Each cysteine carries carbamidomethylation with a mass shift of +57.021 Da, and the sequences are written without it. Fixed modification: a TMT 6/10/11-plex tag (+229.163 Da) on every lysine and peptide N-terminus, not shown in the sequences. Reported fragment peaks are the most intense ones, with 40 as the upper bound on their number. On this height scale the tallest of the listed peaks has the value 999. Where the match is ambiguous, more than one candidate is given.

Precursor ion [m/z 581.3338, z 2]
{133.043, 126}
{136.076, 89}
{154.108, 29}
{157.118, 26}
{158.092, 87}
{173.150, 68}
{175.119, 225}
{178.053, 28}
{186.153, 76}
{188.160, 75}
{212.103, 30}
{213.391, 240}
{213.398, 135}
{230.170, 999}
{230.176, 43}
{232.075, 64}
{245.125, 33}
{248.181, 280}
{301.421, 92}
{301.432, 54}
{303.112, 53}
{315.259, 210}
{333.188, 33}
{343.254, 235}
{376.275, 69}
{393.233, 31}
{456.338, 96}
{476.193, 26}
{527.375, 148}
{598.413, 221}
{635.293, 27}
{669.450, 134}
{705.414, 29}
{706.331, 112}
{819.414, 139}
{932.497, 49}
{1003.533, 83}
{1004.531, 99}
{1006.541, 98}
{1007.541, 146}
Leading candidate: ILAAACASR
Match confidence: firm
Formula: C46[13C]4H89N14[15N]O14S
Monoisotopic mass: 1160.6539 Da
Mass error: -0.7 ppm
Matched intensity: 60%
Backbone bonds with an ion: 7 of 8
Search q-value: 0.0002
Protein: Jouberin (Ahi1, Q8K3E5)
Observed mass: 1160.653 Da
Explained peaks:
mz,ion
230.17,tag ion
343.25,b1
175.12,y1
598.41,b4
315.26,a1
527.38,b3
819.41,y8
669.45,b5
133.04,imm C(cam)
706.33,y7
456.34,b2
158.09,y1-NH3
303.11,int(AAC)
333.19,y3
245.13,y2-NH3
635.29,y6
476.19,y4-NH3

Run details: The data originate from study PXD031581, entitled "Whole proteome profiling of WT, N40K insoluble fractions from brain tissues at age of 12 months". The origin of the sample is Mus musculus. Sample details: run type: fraction series; material: hippocampus; time: 12 months of age; extract: RIPA-insoluble fraction (8 M urea, 2% SDS); tmt mix: wild type and N40K transgenic; fraction: 25. Proteins were proteolysed with trypsin. How were the spectra acquired? On Q Exactive HF, using HCD.